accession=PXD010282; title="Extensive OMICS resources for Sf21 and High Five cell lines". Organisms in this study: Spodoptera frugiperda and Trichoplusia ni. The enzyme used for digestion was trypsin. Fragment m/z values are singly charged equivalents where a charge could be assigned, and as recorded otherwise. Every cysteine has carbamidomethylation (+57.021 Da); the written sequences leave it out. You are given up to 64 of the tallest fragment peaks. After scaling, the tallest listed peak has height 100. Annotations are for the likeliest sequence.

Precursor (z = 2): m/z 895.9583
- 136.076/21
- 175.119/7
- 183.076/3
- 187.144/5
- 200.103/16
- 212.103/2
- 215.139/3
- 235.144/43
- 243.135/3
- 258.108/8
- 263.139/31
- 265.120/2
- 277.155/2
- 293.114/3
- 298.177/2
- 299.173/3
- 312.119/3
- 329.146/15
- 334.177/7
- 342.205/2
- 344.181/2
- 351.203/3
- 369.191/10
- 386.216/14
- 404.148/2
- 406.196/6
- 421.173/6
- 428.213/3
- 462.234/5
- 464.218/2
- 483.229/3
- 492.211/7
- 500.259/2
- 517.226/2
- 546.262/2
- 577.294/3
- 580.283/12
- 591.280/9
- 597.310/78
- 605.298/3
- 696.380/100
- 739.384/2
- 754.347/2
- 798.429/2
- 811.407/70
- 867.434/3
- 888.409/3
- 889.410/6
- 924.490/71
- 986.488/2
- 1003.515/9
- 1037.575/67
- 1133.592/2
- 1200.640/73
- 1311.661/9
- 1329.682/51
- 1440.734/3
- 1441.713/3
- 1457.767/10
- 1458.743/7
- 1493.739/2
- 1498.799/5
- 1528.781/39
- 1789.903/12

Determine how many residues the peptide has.
It has 15 residues.

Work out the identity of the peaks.
175.119 (y1), 386.216 (y3), 500.259 (y4), 597.310 (y5), 696.380 (y6), 811.407 (y7), 924.490 (y8), 1037.575 (y9), 1200.640 (y10), 1329.682 (y11), 1528.781 (y13), 263.139 (b2), 334.177 (b3), 462.234 (b4), 591.280 (b5), 754.347 (b6), 867.434 (b7), 369.191 (y3-NH3), 483.229 (y4-NH3), 580.283 (y5-NH3), 1311.661 (y11-H2O), 235.144 (a2), 200.103 (internal AQ), 212.103 (internal PN), 258.108 (internal QE), 265.120 (internal EY-CO), 277.155 (internal YL), 293.114 (internal EY), 299.173 (internal VAQ), 329.146 (internal AQE), 342.205 (internal LID), 406.196 (internal EYL), 421.173 (internal QEY), 428.213 (internal VAQE), 492.211 (internal AQEY), 136.076 (Imm-Y)

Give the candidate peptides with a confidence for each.
YVAQEYLIDVPNPNR (prob. 0.99)

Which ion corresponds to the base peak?
The peak at m/z 696.380 is assigned to y6, which represents the last 6 residues (VPNPNR), charge 1+.

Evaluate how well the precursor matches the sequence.
Theoretical m/z = 895.9572, thus error = +1.2 ppm.

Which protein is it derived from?
F-box only protein 21-like (LOC113508012, A0A7E5X2Z7, Trichoplusia ni), residues 523 to 537.

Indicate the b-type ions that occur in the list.
b2, b3, b4, b5, b6 and b7.